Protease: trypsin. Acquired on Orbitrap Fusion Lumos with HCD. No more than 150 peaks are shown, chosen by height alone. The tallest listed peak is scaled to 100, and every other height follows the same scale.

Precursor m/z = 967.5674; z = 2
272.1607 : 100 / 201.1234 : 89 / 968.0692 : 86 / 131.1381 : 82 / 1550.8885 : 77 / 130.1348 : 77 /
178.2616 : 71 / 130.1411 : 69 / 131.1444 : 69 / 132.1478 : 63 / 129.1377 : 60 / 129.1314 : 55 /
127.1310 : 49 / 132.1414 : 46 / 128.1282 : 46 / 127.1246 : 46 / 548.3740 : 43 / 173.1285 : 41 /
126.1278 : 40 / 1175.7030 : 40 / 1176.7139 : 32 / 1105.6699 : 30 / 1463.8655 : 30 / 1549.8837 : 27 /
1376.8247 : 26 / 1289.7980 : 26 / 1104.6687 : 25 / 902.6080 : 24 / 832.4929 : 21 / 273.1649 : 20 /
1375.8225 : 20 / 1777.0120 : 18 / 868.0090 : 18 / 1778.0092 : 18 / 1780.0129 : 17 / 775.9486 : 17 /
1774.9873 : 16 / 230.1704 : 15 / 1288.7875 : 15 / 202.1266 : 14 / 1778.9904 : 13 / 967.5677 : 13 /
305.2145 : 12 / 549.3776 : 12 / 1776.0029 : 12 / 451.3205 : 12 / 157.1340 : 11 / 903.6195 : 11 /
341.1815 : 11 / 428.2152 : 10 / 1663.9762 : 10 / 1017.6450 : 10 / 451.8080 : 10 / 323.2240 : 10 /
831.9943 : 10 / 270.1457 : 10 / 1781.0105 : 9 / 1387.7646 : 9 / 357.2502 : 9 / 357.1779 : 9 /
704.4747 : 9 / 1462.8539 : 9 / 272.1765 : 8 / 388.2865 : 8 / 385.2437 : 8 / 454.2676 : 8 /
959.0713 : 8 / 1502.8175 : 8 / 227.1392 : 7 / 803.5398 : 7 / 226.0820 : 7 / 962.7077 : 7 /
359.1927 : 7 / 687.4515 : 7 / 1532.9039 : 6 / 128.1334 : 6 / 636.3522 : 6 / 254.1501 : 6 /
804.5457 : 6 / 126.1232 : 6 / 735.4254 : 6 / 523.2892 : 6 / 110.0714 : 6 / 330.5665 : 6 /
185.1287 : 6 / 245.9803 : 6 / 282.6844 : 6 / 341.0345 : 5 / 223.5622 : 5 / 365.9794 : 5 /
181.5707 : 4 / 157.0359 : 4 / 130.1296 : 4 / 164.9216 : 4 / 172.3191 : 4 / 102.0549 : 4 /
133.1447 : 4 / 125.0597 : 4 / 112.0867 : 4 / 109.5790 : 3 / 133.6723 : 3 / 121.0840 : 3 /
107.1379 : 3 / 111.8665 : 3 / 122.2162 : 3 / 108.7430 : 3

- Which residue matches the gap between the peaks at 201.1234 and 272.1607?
  That is a gap of 71.0373, so it matches alanine (A) (residue mass 71.0371).

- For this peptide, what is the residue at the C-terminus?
  Lysine, K.

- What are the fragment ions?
  112.0867 is immonium R-NH3; 126.1232 is reporter; 126.1278 is reporter; 127.1246 is reporter; 127.1310 is reporter; 128.1282 is reporter; 128.1334 is reporter; 129.1314 is reporter; 129.1377 is reporter; 130.1296 is reporter; 130.1348 is reporter; 130.1411 is reporter; 131.1381 is reporter; 131.1444 is reporter; 132.1414 is reporter; 132.1478 is reporter; 133.1447 is reporter; 157.1340 is internal LA-CO; 173.1285 is a2; 185.1287 is internal LA; 201.1234 is b2; 202.1266 is b2 13C; 254.1501 is b3-H2O; 272.1607 is b3; 273.1649 is b3 13C; 305.2145 is intact tag; 357.2502 is a4; 359.1927 is internal AISS; 385.2437 is b4; 451.3205 is y1; 454.2676 is b5-H2O; 548.3740 is y2; 549.3776 is y2 13C; 687.4515 is y3-NH3; 704.4747 is y3; 803.5398 is y4; 804.5457 is y4 13C; 831.9943 is y13^2; 902.6080 is y5; 903.6195 is y5 13C; 967.5677 is precursor^2; 1017.6450 is y6; 1104.6687 is y7; 1105.6699 is y7 13C; 1175.7030 is y8; 1176.7139 is y8 13C; 1288.7875 is y9; 1375.8225 is y10; 1376.8247 is y10 13C; 1462.8539 is y11; 1549.8837 is y12

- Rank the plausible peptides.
  SLAISSSLASDVVRPK(+304.21) (prob. 0.99)

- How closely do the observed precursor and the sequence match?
  Since the calculated m/z is 967.5657, the error works out to +1.7 ppm.

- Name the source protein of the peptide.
  Muscular LMNA-interacting protein (Mlip, Q5FW52), residues 157 to 172.

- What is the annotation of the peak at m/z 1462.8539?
  m/z 1462.8539 is y11: the last 11 residues (SSLASDVVRPK), charge 1+.